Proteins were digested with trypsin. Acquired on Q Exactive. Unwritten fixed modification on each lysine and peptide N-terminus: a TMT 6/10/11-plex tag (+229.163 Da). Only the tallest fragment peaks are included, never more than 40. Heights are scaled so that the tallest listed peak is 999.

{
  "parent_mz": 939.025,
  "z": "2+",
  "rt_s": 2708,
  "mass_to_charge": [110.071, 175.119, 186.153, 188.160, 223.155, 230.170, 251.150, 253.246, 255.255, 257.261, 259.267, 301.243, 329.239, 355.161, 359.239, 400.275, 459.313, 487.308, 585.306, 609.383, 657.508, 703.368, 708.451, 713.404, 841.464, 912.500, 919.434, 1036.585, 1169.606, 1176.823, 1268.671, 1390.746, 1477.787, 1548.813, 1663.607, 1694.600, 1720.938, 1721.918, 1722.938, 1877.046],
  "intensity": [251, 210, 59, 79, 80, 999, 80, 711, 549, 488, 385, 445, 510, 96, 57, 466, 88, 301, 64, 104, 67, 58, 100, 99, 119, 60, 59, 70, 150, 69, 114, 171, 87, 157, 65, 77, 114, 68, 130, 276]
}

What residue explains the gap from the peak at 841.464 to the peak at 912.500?
Here the gap is 71.036, a match for alanine (A) with its residue mass of 71.037.

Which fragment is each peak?
110.07 = immonium H | 175.12 = y1 | 223.16 = HI-CO internal | 230.17 = tag ion | 251.15 = HI internal | 301.24 = a1 | 329.24 = b1 | 355.16 = PEQ internal | 359.24 = y3 | 400.28 = b2 | 459.31 = a3 | 487.31 = b3 | 609.38 = y5 | 703.37 = b11^2 | 708.45 = y6 | 713.40 = b5 | 841.46 = b6 | 912.50 = b7 | 1036.59 = y9 | 1169.61 = b9 | 1268.67 = b10 | 1390.75 = y12 | 1477.79 = y13 | 1548.81 = y14 | 1877.05 = p

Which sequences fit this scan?
VASPEQAQEVHIALR - high